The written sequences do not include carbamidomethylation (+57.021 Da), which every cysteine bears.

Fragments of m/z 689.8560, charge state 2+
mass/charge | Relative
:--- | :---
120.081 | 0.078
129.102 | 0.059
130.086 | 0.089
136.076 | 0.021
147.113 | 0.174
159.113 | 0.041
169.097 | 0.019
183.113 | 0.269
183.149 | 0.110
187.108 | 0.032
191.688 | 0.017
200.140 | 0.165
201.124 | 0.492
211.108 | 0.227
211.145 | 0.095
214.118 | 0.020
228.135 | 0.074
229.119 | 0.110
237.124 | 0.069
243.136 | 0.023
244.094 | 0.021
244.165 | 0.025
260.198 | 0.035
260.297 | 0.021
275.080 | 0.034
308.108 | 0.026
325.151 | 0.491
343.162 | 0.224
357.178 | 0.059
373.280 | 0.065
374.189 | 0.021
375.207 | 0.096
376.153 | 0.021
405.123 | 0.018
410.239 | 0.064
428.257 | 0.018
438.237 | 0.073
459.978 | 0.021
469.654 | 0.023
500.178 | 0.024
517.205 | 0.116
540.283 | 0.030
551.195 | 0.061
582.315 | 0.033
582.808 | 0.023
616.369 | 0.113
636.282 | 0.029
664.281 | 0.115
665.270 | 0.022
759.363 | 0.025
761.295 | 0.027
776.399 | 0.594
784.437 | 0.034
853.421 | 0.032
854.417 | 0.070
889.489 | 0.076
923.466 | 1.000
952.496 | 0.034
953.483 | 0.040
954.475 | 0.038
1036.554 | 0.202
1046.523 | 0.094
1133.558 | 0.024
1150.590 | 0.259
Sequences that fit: {"EVNLFCNELIK": "secure"}
Modifications: only the fixed ones; Elemental formula: C61H99N15O19S; Precursor mass error: +0.9 ppm; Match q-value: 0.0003; Protein match: Elongator complex protein 6 (LOC113492158, A0A7E5VAJ1); Position in protein: 139-149
Fragment annotation: 120.081 is imm. F; 129.102 is y1-H2O; 130.086 is y1-NH3; 147.113 is y1; 200.140 is internal NL-CO; 201.124 is a2; 211.108 is b2-H2O; 214.118 is internal VN; 228.135 is internal NL; 229.119 is b2; 243.136 is internal EL; 244.094 is internal NE; 260.198 is y2; 275.080 is internal CN; 308.108 is internal FC; 325.151 is b3-H2O; 343.162 is b3; 357.178 is internal NEL; 373.280 is y3; 438.237 is b4-H2O; 517.205 is internal CNEL; 551.195 is internal FCNE; 616.369 is y5; 776.399 is y6; 923.466 is y7; 1036.554 is y8; 1150.590 is y9

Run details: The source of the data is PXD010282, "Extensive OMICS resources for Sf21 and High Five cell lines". Species in the dataset: Spodoptera frugiperda and Trichoplusia ni. The sample: strain: High Five; material: cells; extract: tryptic peptides, high pH reversed-phase prefractionated; method: MaxQuant Andromeda peak list, HCD FTMS. Enzyme used for proteolysis: trypsin. Multiply charged fragments may be listed at their singly charged m/z, since the data were charge-deconvoluted.